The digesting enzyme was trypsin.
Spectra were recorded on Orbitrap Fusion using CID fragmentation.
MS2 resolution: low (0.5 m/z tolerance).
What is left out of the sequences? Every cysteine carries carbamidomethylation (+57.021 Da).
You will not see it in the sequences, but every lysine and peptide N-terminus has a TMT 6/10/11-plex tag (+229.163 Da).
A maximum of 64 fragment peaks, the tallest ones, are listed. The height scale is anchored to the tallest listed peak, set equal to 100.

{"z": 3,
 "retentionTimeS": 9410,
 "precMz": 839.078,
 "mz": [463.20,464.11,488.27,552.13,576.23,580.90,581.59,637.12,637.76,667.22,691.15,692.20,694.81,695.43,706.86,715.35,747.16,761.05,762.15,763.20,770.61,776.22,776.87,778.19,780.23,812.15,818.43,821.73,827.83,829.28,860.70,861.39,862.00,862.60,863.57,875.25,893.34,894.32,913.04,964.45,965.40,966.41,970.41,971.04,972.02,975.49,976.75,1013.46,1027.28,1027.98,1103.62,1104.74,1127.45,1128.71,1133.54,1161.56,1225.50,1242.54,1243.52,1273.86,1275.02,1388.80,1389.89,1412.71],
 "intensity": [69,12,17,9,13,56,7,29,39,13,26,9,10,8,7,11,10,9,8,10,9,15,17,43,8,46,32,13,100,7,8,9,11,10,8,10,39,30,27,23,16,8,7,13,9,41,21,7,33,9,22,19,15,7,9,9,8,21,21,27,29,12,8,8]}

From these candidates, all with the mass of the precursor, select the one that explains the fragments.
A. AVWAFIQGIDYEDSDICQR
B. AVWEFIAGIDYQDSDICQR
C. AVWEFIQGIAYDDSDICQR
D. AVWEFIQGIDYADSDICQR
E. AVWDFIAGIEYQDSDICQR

D

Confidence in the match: confident
Annotated peaks: y14++ 827.83, y3 463.20, b8++ 580.90, b12++ 812.15, y6 778.19, b6 975.49, y7 893.34, b9++ 637.76, b16++ 1027.28, y14-H2O++ 818.43, b14++ 913.04, b9 1273.86, y8 964.45, b7 1103.62, y10 1242.54, b11++ 776.87, y9 1127.45, y4 576.23, y3 isotope 464.11, b10 1388.80, b4 715.35, b10++ 694.81, b5 862.60, b10 isotope 1389.89, b13-H2O++ 860.70, y12 1412.71, y10-NH3 1225.50, b15++ 970.41, y12++ 706.86